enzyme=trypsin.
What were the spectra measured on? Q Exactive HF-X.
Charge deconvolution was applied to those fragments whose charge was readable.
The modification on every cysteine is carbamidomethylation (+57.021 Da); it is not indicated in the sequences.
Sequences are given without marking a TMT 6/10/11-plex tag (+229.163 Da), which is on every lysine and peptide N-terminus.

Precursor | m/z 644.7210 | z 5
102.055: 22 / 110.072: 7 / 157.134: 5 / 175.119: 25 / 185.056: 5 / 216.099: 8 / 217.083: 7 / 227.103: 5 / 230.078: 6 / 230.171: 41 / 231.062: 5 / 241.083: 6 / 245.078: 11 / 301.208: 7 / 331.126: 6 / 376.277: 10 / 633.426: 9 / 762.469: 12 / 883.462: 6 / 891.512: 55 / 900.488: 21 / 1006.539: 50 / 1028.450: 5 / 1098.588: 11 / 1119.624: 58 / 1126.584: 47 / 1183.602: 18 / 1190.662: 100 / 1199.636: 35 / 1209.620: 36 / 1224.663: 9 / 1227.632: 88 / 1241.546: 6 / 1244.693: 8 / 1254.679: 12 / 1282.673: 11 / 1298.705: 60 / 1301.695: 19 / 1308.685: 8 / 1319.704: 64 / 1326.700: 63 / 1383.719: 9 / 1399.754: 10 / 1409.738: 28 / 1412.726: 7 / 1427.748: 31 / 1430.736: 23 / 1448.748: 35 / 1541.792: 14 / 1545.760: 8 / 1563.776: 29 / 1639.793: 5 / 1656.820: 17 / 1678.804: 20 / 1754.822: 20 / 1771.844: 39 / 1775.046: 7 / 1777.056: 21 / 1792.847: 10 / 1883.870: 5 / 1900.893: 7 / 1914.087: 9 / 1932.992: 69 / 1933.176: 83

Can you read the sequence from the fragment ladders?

Precursor neutral mass is 3218.569 Da (m/z 644.7210, charge state 5+).

y series, C-terminal end first, starting from the mass of water plus a proton (19.018):
y1 175.119: +156.101 = R
y3 633.426: +458.307 = a gap that could be K(+229.16) + T
y4 762.469: +129.043 = E
y5 891.512: +129.043 = E
y6 1006.539: +115.027 = D
y7 1119.624: +113.085 = L/I
y8 1190.662: +71.038 = A
y9 1319.704: +129.042 = E
y10 1448.748: +129.044 = E
y11 1563.776: +115.028 = D
y12 1678.804: +115.028 = D
y13 1792.847: +114.043 = N
Difference between MH+ and the last y ion: 1426.73 = a gap of unknown composition

Here is the b series, read from the N-terminus and starting from a proton (1.007):
b1 301.208: +300.201 = A with the terminal +229.16
b ion 900.488: +599.280 = a gap of unknown composition
b ion 1126.584: +226.096 = a gap that could be E + P
b ion 1227.632: +101.048 = T
b ion 1326.700: +99.068 = V
b ion 1427.748: +101.048 = T
b ion 1541.792: +114.044 = N
b ion 1656.820: +115.028 = D
b ion 1771.844: +115.024 = D
b ion 1900.893: +129.049 = E

The steps fix A<gap 599.280><gap 226.096>TVTNDDEEALDEE<gap 458.307>R, where a mass stands for residues that they leave open. Any L could be I.

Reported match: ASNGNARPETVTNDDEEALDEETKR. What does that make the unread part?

599.280 = SNGNAR (calculated 599.278)
226.096 = PE (calculated 226.095)
458.307 = TK[+229.1629] (calculated 458.306)
The peptide's calculated mass is 3218.569 Da.

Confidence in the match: confident
Marked peaks:
mz,ion
1190.662,y(8)
1227.632,b(10)
1319.704,y(9)
1326.700,b(11)
1298.705,a(11)
1119.624,y(7)
891.512,y(5)
1006.539,y(6)
1126.584,b(9)
230.171,whole tag
1771.844,b(15)
1209.620,b(10)-H2O
1199.636,a(10)
1448.748,y(10)
1427.748,b(12)
1563.776,y(11)
1409.738,b(12)-H2O
175.119,y(1)
1430.736,y(10)-H2O
102.055,imm E
900.488,b(7)
1754.822,b(15)-NH3
1678.804,y(12)
1301.695,y(9)-H2O
1656.820,b(14)
1541.792,b(13)
762.469,y(4)
245.078,internal-DE
1098.588,a(9)
1792.847,y(13)
1399.754,a(12)
633.426,y(3)
1308.685,b(11)-H2O
1545.760,y(11)-H2O
216.099,internal-TN
1900.893,b(16)
217.083,internal-DE-CO
301.208,b(1)
883.462,b(7)-NH3
230.078,internal-ND
331.126,internal-TND
1639.793,b(14)-NH3
231.062,internal-DD
1883.870,b(16)-NH3
227.103,internal-PE